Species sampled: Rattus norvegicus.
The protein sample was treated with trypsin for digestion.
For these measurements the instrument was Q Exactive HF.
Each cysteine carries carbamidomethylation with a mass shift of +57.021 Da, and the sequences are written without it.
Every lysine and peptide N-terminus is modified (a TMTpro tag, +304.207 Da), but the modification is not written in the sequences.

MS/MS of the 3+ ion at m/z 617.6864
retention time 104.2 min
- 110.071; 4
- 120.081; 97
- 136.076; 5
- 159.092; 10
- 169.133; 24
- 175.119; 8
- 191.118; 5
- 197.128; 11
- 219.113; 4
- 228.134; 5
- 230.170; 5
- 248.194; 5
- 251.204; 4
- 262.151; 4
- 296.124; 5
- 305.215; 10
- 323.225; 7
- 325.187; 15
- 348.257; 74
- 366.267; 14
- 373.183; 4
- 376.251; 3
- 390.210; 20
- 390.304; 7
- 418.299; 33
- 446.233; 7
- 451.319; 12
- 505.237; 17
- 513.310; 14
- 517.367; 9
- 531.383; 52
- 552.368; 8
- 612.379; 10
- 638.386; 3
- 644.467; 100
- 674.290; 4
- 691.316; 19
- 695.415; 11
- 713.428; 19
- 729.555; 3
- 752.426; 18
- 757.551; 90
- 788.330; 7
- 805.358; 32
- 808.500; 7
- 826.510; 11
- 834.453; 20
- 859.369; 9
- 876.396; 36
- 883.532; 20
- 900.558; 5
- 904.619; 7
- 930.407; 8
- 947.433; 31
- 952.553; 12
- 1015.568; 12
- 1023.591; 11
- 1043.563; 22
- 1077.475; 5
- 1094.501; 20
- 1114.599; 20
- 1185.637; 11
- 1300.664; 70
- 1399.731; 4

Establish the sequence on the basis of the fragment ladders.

The precursor at m/z 617.6864, charge 3+, has a neutral mass of 1850.037 Da.

y series, C-terminal end first, starting from the mass of water plus a proton (19.018):
y1 175.119: +156.101 = R
y2 262.151: +87.032 = S
y3 390.210: +128.059 = Q
y4 505.237: +115.027 = D
y5 691.316: +186.079 = W
y6 805.358: +114.042 = N
y7 876.396: +71.038 = A
y8 947.433: +71.037 = A
y9 1094.501: +147.068 = F
Between the last y ion and the whole peptide (MH+): 756.54 = a gap that this step does not resolve

b series, N-terminal residue first, counted from a proton (1.007):
b1 418.299: +417.292 = L/I with the terminal +304.21
b2 531.383: +113.084 = L/I
b3 644.467: +113.084 = L/I
b4 757.551: +113.084 = L/I
b5 904.619: +147.068 = F

The matching peptide is ILLLFAANWDQSR; 1850.038 Da is its calculated mass. Caveat: nothing in these steps tells L from I.

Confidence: 99%
Matched peaks:
F immonium 120.081
W immonium 159.092
y1 175.119
FA-28 internal 191.118
FA internal 219.113
y2 262.151
cleaved tag 305.215
y3-17 373.183
y3 390.210
a1 390.304
b1 418.299
y4 505.237
b2 531.383
b3 644.467
y5-17 674.290
y5 691.316
a4 729.555
b4 757.551
y6-17 788.330
y6 805.358
y7-17 859.369
y7 876.396
b5 904.619
y8-17 930.407
y8 947.433
y9-17 1077.475
y9 1094.501